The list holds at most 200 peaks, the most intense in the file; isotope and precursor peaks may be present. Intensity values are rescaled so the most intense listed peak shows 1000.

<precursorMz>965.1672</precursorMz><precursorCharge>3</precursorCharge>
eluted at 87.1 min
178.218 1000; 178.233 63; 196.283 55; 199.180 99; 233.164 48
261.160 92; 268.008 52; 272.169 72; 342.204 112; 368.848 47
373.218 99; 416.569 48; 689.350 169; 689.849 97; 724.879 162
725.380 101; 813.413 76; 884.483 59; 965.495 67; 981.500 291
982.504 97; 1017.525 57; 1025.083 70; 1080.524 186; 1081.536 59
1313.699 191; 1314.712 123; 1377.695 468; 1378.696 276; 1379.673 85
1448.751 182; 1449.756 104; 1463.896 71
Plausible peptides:
- LLDFGSLSNLQVTQPTVGM[+15.9949]NFK[+114.0429]TPR (confidence 60%)
- another sequence or form (confidence 40%)
Precursor neutral mass: 2892.480 Da
Fragment annotation:
| m/z | ion |
|---|---|
| 272.169 | y2 |
| 373.218 | y3 |
| 1080.524 | y8 |
| 1377.695 | y11 |
| 689.350 | y11++ |
| 342.204 | b3 |
| 1313.699 | y11-CH4SO |
| 199.180 | a2 |
| 689.849 | y11++ iso1 |
| 1081.536 | y8 iso1 |
| 1314.712 | y11-CH4SO iso1 |
| 1378.696 | y11 iso1 |

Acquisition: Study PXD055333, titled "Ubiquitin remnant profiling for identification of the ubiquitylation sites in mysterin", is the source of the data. The sample originates from Homo sapiens. Conditions of this sample: strain: HEK293T; material: cells; genotype: mysterin wild type overexpression; extract: K-ε-GG ubiquitin remnant peptide enrichment. The protein sample was treated with trypsin for digestion. MS2 spectra: HCD, acquired on Orbitrap Fusion Lumos.